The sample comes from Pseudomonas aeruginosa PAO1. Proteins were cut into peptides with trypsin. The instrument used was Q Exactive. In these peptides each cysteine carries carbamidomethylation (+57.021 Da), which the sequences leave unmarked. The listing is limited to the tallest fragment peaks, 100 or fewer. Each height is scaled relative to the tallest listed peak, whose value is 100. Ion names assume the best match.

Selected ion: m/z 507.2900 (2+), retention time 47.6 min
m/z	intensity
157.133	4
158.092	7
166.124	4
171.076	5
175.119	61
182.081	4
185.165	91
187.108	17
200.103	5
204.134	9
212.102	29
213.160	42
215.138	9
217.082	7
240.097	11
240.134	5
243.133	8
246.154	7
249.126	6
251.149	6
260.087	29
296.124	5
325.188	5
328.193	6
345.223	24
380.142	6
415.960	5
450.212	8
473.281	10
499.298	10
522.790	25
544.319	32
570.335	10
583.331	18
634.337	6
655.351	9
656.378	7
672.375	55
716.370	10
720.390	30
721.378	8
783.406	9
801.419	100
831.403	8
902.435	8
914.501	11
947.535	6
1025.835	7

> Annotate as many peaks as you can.
175.12 y1, 345.22 y3, 473.28 y4, 544.32 y5, 672.38 y6, 801.42 y7, 914.50 y8, 213.16 b2, 158.09 y1-NH3, 328.19 y3-NH3, 655.35 y6-NH3, 783.41 y7-H2O, 185.17 a2, 200.10 internal-QA, 215.14 internal-LE-CO, 243.13 internal-LE

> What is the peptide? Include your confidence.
{"VLEQAQGIR": "firm"}

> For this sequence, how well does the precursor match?
The calculated m/z equals 507.2905; accordingly, the error equals -1.1 ppm.

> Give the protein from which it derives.
OxyR (oxyR, Q9HTL4), residues 71 to 79.